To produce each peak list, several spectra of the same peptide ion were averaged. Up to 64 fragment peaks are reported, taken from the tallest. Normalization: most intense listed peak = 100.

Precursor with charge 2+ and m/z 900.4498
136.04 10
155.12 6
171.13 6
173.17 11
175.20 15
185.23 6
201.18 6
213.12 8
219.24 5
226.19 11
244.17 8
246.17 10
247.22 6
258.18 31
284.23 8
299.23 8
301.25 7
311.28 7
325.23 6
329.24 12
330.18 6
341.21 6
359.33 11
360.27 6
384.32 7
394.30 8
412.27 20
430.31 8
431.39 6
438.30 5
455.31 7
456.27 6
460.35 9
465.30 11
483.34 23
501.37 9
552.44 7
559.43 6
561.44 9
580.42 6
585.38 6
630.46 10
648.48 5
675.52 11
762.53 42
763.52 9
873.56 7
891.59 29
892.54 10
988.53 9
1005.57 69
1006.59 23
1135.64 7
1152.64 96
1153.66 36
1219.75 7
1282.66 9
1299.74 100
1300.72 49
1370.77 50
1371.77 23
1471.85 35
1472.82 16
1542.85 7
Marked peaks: 175.20 y1; 246.17 y2; 359.33 y3; 460.35 y4; 561.44 y5; 675.52 y6; 762.53 y7; 1005.57 y9; 1152.64 y10; 1299.74 y11; 1370.77 y12; 1471.85 y13; 1542.85 y14; 258.18 b3; 329.24 b4; 430.31 b5; 501.37 b6; 648.48 b7; 341.21 y3-H2O; 873.56 y8-H2O; 988.53 y9-NH3; 1135.64 y10-NH3; 1282.66 y11-NH3; 311.28 b4-H2O; 412.27 b5-H2O; 483.34 b6-H2O; 630.46 b7-H2O; 301.25 a4; 763.52 y7 isotope; 1006.59 y9 isotope; 1153.66 y10 isotope; 1300.72 y11 isotope; 1371.77 y12 isotope; 1472.82 y13 isotope
Top candidate: SGLATAFFNESNTTLAR (0.99)
Chemical formula: C78H122N22O27
Share of listed intensity explained: 77%

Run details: This sample is of Zea mays origin. Method used for fragmentation: HCD. Low-resolution MS/MS; allow 0.5 m/z on fragment masses.